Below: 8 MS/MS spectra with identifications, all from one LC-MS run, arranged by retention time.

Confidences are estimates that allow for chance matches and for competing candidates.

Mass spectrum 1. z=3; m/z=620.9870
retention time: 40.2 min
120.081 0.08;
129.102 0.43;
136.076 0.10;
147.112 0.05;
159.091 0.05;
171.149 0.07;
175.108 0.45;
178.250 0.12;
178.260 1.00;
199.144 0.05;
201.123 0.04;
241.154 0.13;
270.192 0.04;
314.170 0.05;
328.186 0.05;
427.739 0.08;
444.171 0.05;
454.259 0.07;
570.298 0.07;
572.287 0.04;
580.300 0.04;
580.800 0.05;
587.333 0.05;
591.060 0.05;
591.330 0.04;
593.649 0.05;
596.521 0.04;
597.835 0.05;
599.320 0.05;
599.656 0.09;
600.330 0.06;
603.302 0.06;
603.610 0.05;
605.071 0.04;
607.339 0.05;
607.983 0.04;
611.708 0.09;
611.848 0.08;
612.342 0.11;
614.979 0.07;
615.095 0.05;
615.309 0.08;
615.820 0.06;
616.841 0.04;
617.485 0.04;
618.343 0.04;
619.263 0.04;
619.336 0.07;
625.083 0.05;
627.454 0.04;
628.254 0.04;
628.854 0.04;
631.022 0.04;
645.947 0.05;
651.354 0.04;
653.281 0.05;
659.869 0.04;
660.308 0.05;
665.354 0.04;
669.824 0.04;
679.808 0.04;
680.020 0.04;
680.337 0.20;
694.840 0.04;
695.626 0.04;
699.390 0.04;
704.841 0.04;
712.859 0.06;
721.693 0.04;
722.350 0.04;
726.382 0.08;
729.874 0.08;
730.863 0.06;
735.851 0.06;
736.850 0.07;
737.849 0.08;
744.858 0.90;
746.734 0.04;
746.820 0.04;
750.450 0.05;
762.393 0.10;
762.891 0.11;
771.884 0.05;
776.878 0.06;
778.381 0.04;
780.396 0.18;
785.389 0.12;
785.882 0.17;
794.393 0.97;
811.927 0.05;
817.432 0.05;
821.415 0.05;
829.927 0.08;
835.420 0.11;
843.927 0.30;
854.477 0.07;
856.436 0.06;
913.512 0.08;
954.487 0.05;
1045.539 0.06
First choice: IRNGEKM(+15.99)SINAEEVVVG (99%)
PTMs: oxidation on M7
Elemental formula: C77H133N23O28S
Calculated mass: 1859.9411 Da
Bonds covered: 9 of 16
Stretches of unproven order: I1-R2, N3-E5, K6-I9, V16-G17
Annotated peaks:
175.108	y2 +VG
270.192	b2 +IR
570.298	b5 +NGE
1045.539	b9
580.300	b10^2 +N
615.820	b11^2 +A
680.337	b12^2 +E
744.858	b13^2 +E
794.393	b14^2 +V
843.927	b15^2 +V
735.851	b13-H2O^2
785.389	b14-H2O^2
785.882	b14-NH3^2
835.420	b15-NH3^2
599.656	precursor-CH4SO^3
614.979	precursor-H2O^3
615.309	precursor-NH3^3
328.186	int EVV
444.171	int NAEE
580.800	b10^2 iso1

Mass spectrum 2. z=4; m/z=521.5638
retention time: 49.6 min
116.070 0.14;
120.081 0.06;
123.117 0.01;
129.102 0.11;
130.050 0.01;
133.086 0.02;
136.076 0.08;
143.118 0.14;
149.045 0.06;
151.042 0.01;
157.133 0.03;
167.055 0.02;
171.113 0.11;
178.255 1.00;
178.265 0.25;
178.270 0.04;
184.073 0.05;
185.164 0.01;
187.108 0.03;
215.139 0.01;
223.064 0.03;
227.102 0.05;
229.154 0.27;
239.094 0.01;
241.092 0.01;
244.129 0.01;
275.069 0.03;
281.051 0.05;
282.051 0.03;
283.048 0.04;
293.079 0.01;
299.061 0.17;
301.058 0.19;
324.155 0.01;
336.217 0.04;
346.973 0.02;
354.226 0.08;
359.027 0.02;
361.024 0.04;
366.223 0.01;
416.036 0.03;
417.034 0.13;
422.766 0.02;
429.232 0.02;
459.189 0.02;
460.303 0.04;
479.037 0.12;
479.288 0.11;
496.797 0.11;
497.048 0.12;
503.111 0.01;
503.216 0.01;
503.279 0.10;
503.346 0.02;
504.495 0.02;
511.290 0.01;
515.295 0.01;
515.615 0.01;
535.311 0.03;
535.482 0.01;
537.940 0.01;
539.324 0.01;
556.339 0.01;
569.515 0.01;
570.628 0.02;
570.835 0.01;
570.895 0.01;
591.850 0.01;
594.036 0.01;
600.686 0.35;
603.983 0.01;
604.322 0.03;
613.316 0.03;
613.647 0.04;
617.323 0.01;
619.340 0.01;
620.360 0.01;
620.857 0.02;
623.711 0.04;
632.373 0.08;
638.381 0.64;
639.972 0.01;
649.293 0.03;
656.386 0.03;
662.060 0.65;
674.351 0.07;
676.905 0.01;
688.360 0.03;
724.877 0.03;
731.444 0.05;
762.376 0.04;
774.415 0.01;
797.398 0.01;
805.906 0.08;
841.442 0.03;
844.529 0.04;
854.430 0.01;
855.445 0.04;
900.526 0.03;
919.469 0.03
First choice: VAIGQKRSTVAQLVKRLTD (90%)
PTMs: none
Elemental formula: C90H163N29O27
Calculated mass: 2082.2273 Da
Bonds covered: 6 of 18
Stretches of unproven order: G4-Q12, K15-D19
Annotated peaks:
632.373	y5
731.444	y6 +V
366.223	y6^2
844.529	y7 +L
422.766	y7^2
900.526	y16^2
600.686	y16^3
638.381	y17^3 +I
479.037	y17^4
662.060	y18^3 +A
496.797	y18^4
171.113	b2 +VA
620.360	b12^2
676.905	b13^2 +L
244.129	y4-NH3^2
143.118	a2
479.288	y17^4 iso1
497.048	y18^4 iso1
Likely co-fragmented peptide: RSEEFLIAGKLQDG, charge 3, m/z 521.61; its peaks: y6 617.323, b5 649.293, y7 688.360, b6 762.376

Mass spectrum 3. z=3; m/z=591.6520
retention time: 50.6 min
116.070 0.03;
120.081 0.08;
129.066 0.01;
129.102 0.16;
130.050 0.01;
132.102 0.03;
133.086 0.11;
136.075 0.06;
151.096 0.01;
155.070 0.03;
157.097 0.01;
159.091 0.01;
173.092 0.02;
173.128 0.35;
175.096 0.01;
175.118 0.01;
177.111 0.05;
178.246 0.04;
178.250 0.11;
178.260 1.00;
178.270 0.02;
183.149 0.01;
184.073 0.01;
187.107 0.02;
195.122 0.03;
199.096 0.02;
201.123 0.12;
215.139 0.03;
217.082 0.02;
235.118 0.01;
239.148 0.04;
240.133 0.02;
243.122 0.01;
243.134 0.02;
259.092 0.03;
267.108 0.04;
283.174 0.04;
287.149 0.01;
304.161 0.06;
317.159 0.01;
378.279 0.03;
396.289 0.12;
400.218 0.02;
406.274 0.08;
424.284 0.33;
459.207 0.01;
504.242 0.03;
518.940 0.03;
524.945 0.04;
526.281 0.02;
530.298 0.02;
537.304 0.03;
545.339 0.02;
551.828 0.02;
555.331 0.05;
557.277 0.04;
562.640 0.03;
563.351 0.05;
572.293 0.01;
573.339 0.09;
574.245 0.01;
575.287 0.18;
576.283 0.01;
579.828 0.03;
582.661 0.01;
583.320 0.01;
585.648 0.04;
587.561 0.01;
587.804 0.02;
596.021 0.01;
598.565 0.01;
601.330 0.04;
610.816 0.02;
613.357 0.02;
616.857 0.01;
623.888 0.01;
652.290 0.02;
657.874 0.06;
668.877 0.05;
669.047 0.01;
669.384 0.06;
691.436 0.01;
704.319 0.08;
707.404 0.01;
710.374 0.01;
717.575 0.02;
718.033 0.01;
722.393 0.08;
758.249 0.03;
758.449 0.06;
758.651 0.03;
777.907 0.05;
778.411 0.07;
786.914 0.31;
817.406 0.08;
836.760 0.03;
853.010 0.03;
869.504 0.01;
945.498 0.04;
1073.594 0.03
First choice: SLEEIQKKLEAAEER (99%)
PTMs: none
Elemental formula: C75H129N21O28
Calculated mass: 1771.9316 Da
Bonds covered: 12 of 14
Stretches of unproven order: E10-A11, A12-E13
Annotated peaks:
175.118	y1 +R
304.161	y2 +E
504.242	y4 +AE
704.319	y6 +EA
817.406	y7 +L
945.498	y8 +K
1073.594	y9 +K
537.304	y9^2
601.330	y10^2 +Q
657.874	y11^2 +I
722.393	y12^2 +E
786.914	y13^2 +E
524.945	y13^3
562.640	y14^3 +L
201.123	b2 +SL
459.207	b4 +EE
572.293	b5 +I
777.907	y13-H2O^2
173.128	a2
585.648	precursor-H2O^3
778.411	y13-H2O^2 iso1

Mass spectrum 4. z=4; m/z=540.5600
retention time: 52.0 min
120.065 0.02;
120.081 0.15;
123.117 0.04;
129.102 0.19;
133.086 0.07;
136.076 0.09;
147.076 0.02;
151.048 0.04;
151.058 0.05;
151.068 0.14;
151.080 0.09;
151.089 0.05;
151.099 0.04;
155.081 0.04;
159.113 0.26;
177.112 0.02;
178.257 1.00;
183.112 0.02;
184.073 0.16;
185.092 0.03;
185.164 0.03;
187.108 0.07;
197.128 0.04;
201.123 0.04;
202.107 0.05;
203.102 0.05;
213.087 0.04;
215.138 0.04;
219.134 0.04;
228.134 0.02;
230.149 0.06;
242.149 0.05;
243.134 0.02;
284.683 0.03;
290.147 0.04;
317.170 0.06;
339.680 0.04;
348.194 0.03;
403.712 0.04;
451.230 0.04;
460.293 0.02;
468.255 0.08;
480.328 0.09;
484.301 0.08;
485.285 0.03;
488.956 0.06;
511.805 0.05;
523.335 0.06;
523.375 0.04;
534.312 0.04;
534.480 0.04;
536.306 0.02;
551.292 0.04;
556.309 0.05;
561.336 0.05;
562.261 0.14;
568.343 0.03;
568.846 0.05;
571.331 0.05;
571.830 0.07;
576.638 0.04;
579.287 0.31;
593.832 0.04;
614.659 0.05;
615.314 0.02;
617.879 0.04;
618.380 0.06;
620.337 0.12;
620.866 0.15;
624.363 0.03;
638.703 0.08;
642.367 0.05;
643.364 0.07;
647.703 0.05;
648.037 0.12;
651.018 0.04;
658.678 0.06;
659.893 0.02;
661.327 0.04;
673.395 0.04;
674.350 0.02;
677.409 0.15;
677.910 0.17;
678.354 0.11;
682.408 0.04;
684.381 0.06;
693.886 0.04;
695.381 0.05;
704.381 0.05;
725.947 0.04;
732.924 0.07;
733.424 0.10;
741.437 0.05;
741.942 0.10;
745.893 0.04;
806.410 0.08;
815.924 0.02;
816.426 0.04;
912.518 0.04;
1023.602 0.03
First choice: (-17.03)-QPKGGQVQIVTKKIDLSHVT (99%)
PTMs: cyclisation to pyroglutamate on the N-terminus
Elemental formula: C96H163N27O29
Calculated mass: 2158.2110 Da
Bonds covered: 10 of 19
Stretches of unproven order: Q1-G5, T11-K12, K13-D15, L16-H18
Annotated peaks:
120.065	y1 +T
219.134	y2 +V
556.309	y5 +LSH
912.518	y8 +KID
571.331	y10^2 +TK
620.866	y11^2 +V
677.409	y12^2 +I
741.437	y13^2 +Q
451.230	b5
579.287	b6 +Q
290.147	b6^2
678.354	b7 +V
339.680	b7^2
806.410	b8 +Q
403.712	b8^2
624.363	b12^2
647.703	b18^3
201.123	y2-H2O
511.805	y9-H2O^2
732.924	y13-NH3^2
562.261	b6-NH3
661.327	b7-NH3
551.292	a6
536.306	precursor-NH3^4
468.255	int PKGGQ
571.830	y10^2 iso1
677.910	y12^2 iso1
733.424	y13-NH3^2 iso1

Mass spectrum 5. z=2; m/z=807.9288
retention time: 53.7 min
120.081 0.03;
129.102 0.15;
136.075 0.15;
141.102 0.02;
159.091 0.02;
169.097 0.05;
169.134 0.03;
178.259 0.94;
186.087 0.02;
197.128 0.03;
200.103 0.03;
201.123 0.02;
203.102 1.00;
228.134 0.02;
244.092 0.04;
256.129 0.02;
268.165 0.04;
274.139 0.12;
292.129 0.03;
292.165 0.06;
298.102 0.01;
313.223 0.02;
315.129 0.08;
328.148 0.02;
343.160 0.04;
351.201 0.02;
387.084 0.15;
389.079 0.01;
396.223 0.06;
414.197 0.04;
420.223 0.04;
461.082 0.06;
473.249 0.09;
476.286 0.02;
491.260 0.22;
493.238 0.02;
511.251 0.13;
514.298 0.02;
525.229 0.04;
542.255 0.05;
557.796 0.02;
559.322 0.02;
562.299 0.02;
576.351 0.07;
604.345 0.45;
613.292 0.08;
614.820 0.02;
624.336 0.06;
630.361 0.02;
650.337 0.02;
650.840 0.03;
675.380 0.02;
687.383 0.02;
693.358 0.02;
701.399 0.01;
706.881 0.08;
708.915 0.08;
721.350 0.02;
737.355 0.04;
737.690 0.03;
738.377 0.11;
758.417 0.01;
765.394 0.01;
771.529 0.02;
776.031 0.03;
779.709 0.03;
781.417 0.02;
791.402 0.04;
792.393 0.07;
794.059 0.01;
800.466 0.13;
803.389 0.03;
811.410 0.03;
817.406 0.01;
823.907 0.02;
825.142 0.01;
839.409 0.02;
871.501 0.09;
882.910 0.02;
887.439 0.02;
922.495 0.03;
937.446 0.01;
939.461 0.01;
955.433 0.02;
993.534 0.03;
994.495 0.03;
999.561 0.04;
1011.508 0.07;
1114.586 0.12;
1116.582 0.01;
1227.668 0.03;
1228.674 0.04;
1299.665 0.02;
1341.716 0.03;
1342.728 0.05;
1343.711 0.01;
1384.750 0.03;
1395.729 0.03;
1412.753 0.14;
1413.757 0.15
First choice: GAYKAIPVAQDLNAPS (99%)
PTMs: none
Elemental formula: C72H115N19O23
Calculated mass: 1613.8413 Da
Bonds covered: 12 of 15
Stretches of unproven order: G1-Y3, P15-S16
Annotated peaks:
203.102	y2 +PS
274.139	y3 +A
1011.508	y10
292.129	b3 +GAY
420.223	b4 +K
491.260	b5 +A
604.345	b6 +I
701.399	b7 +P
800.466	b8 +V
871.501	b9 +A
999.561	b10 +Q
1114.586	b11 +D
557.796	b11^2
1227.668	b12 +L
1341.716	b13 +N
1412.753	b14 +A
706.881	b14^2
256.129	y3-H2O
473.249	b5-H2O
1395.729	b14-NH3
576.351	a6
1384.750	a14
141.102	int AP-CO
169.097	int AP
169.134	int PV-CO
186.087	int NA
197.128	int PV
200.103	int AQ
228.134	int LN
244.092	int QD
268.165	int PVA
292.165	int YK
313.223	int KAI
315.129	int AQD
343.160	int DLN
396.223	int PVAQ
414.197	int VAQD
476.286	int YKAI
511.251	int PVAQD
624.336	int PVAQDL
136.075	Y immonium
1228.674	b12 iso1
1342.728	b13 iso1
1413.757	b14 iso1

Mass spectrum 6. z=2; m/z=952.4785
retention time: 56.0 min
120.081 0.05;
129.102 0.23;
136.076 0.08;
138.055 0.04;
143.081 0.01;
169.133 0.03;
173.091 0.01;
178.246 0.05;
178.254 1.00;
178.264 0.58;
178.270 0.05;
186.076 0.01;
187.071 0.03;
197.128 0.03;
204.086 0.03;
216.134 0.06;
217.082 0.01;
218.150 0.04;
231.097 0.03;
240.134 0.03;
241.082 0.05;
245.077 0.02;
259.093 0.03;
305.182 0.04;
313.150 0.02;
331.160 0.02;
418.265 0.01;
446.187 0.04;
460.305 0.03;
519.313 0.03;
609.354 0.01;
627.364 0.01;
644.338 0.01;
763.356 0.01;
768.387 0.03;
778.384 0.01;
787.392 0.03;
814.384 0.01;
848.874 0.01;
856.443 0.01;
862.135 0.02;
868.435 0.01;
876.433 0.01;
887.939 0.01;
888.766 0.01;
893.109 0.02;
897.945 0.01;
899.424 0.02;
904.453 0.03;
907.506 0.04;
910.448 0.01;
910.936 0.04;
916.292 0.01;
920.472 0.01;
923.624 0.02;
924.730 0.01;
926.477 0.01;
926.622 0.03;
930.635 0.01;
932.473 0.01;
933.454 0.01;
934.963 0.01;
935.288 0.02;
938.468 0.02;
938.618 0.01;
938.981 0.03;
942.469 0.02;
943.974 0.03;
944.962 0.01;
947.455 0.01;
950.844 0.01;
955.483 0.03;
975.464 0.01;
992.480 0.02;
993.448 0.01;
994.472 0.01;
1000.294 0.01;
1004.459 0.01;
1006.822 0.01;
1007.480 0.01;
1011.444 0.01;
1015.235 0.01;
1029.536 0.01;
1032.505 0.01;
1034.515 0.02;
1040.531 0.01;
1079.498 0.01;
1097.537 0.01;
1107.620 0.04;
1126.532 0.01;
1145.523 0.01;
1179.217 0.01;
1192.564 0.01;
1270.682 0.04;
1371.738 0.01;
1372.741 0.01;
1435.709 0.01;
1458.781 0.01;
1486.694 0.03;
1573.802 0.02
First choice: DSKDSTYSLSSTLTLSKA (90%)
PTMs: none
Elemental formula: C80H134N20O33
Calculated mass: 1902.9422 Da
Bonds covered: 10 of 17
Stretches of unproven order: D1-K3, S8-L9, S10-L13, K17-A18
Annotated peaks:
218.150	y2 +KA
305.182	y3 +S
418.265	y4 +L
519.313	y5 +T
907.506	y9
1107.620	y11 +SL
1270.682	y12 +Y
1371.738	y13 +T
1458.781	y14 +S
1573.802	y15 +D
787.392	y15^2
331.160	b3 +DSK
446.187	b4 +D
1486.694	b14
778.384	y15-H2O^2
313.150	b3-H2O
943.974	precursor-NH3^2
136.076	Y immonium
1372.741	y13 iso1

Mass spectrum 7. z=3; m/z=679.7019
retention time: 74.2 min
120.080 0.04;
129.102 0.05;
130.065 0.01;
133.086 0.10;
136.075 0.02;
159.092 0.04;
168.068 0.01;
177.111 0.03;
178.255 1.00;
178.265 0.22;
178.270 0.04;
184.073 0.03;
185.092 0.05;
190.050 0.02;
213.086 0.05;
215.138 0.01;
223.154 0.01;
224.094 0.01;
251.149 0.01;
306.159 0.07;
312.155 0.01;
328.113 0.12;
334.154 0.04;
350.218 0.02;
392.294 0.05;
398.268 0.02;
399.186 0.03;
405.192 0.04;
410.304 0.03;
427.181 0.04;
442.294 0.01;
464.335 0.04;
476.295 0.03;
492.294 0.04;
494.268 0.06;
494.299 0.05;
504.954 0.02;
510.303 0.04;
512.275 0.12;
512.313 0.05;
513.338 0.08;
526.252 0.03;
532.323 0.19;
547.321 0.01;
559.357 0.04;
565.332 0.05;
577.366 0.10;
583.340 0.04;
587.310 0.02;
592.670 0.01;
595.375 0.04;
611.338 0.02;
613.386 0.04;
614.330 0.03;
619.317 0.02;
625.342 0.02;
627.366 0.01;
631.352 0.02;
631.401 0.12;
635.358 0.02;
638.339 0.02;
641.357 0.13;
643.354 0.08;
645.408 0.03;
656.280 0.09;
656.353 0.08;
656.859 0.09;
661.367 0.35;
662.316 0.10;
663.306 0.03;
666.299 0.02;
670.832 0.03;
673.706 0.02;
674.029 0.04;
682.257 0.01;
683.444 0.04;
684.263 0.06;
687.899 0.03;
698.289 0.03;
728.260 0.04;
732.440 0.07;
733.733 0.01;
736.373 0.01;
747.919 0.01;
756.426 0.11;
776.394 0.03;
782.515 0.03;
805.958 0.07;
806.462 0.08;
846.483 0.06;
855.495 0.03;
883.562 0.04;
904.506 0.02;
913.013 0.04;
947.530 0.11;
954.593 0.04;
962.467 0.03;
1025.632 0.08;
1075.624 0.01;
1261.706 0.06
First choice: DPDVVHIWKTNSLPLRF (99%)
PTMs: none
Elemental formula: C95H145N25O25
Calculated mass: 2036.0843 Da
Bonds covered: 13 of 16
Stretches of unproven order: P14-F17
Annotated peaks:
532.323	y4
645.408	y5 +L
732.440	y6 +S
846.483	y7 +N
947.530	y8 +T
1075.624	y9 +K
1261.706	y10 +W
631.352	y10^2
687.899	y11^2 +I
756.426	y12^2 +H
805.958	y13^2 +V
855.495	y14^2 +V
913.013	y15^2 +D
641.357	y16^3 +P
213.086	b2 +DP
328.113	b3 +D
427.181	b4 +V
526.252	b5 +V
663.306	b6 +H
776.394	b7 +I
962.467	b8 +W
747.919	y12-NH3^2
904.506	y15-NH3^2
587.310	b10-H2O^2
185.092	a2
399.186	a4
673.706	precursor-H2O^3
674.029	precursor-NH3^3
312.155	int PDV
350.218	int VHI
661.367	int PDVVHI
120.080	F immonium
159.092	W immonium
806.462	y13^2 iso1

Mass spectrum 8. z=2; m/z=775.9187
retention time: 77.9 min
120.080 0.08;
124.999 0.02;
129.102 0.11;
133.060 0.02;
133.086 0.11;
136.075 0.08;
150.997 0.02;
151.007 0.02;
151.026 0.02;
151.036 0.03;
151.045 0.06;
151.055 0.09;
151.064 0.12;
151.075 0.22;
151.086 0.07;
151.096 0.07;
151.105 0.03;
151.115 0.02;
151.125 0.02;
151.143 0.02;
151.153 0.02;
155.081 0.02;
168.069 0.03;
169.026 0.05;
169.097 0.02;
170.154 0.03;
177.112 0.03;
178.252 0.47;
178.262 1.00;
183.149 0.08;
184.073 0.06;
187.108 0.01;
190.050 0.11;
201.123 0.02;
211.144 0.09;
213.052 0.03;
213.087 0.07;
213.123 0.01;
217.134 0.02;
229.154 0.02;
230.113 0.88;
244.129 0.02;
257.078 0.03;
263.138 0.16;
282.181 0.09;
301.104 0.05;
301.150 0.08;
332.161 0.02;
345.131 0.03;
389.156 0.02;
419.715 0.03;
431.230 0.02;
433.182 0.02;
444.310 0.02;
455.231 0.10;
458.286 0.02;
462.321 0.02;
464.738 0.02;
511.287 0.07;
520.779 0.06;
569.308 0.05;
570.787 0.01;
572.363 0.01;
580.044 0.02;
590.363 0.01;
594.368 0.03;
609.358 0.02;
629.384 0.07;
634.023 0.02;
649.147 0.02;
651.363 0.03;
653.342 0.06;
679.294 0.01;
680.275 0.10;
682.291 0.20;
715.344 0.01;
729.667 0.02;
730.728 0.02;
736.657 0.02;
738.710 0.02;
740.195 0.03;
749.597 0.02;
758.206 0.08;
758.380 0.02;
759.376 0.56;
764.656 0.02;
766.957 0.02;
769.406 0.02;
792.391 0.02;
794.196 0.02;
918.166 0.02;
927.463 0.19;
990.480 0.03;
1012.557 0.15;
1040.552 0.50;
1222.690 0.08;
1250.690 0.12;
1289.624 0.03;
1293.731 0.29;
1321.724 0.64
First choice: (-17.03)-QFSRAPVSALPLAPN (98%)
PTMs: cyclisation to pyroglutamate on the N-terminus
Elemental formula: C71H111N19O20
Calculated mass: 1549.8253 Da
Bonds covered: 7 of 14
Stretches of unproven order: Q1-V7, S8-A9
Annotated peaks:
133.060	y1 +N
230.113	y2 +P
301.150	y3 +A
511.287	y5 +PL
769.406	b7
927.463	b9 +SA
1040.552	b10 +L
520.779	b10^2
569.308	b11^2 +P
1250.690	b12 +L
1321.724	b13 +A
213.087	y2-NH3
419.715	b8-H2O^2
455.231	b9-H2O^2
1012.557	a10
1222.690	a12
1293.731	a13
282.181	int ALP
120.080	F immonium

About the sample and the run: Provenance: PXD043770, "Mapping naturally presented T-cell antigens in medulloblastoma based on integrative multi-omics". The sample under study is from Homo sapiens. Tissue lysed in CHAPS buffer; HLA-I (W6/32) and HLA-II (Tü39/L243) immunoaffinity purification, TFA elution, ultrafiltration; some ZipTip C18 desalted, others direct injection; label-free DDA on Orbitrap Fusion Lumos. Recorded for this sample: material: brain tumor tissue; clinical group: medulloblastoma; extract: HLA class II immunoprecipitation (Tü39 and L243). Digestion: none; peptides measured without protease treatment. Recorded with HCD fragmentation (instrument: Orbitrap Fusion Lumos).